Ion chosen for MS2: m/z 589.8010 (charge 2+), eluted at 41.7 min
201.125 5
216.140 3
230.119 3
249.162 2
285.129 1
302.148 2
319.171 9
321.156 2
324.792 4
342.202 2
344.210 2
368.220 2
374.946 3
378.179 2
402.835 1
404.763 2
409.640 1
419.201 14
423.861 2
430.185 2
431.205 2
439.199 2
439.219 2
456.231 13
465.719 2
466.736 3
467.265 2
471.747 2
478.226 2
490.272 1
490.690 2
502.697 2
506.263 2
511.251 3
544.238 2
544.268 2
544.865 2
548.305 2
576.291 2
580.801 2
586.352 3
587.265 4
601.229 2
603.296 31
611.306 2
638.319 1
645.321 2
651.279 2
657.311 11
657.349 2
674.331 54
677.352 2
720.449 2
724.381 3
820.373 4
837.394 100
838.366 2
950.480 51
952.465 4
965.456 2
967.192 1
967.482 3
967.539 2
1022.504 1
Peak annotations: 319.171 -> y3 +GSR; 456.231 -> y4 +H; 603.296 -> y5 +F; 302.148 -> y5++; 674.331 -> y6 +A; 837.394 -> y7 +Y; 419.201 -> y7++; 950.480 -> y8 +I; 342.202 -> b3 +DLI; 576.291 -> b5 +YA; 439.199 -> y4-NH3; 657.311 -> y6-NH3; 820.373 -> y7-NH3; 466.736 -> y8-H2O++; 201.125 -> a2; 548.305 -> a5; 580.801 -> parent-H2O++
First choice: DLIYAFHGSR (confidence 99%)
PTMs: none; Calculated monoisotopic mass: 1177.5880 Da; Bonds covered: 6 of 9; Source protein: Poly [ADP-ribose] polymerase (PARP16, A0A3Q1M0E5); Position in protein: 210-219; Species: Bos taurus; Measured neutral mass: 1177.587 Da; Order not shown by the fragments: D1-L2, G8-R10

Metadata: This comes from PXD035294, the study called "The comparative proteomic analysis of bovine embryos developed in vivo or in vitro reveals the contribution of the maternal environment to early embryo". Source organism: Bos taurus. Conditions of this sample: material: pool of 4 embryos; time: 4-6 cell stage. The proteins had been digested by trypsin. Measured on timsTOF.